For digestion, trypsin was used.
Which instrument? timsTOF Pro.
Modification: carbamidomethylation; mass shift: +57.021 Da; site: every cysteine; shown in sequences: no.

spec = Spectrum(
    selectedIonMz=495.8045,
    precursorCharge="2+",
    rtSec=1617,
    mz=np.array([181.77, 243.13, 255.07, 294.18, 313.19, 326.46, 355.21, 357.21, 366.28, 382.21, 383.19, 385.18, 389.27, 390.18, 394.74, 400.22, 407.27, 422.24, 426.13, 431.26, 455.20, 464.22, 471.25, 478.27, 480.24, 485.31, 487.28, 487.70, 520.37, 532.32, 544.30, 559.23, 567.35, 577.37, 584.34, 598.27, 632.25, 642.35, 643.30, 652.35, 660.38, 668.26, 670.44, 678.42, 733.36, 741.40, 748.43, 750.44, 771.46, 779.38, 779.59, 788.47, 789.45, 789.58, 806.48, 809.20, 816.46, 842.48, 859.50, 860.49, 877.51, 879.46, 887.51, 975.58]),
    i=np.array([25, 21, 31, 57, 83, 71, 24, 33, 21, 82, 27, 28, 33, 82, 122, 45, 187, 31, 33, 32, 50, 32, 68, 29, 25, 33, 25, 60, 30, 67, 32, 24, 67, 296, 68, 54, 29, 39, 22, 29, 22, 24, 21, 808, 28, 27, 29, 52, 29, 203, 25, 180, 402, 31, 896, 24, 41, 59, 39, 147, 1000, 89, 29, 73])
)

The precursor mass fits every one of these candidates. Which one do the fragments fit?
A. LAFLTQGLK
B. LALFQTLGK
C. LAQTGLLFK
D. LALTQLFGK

C.

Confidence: high
Peaks accounted for: y2 (294.18), b3 (313.19), y7-H2O^2+ (394.74), QTGL internal (400.22), y3 (407.27), GLLF internal (431.26), b5 (471.25), prec-NH3^2+ (487.28), y5 (577.37), b6 (584.34), y6 (678.42), y7-H2O (788.47), y7-NH3 (789.45), y7 (806.48), y8-H2O (859.50), y8-NH3 (860.49), y8 (877.51)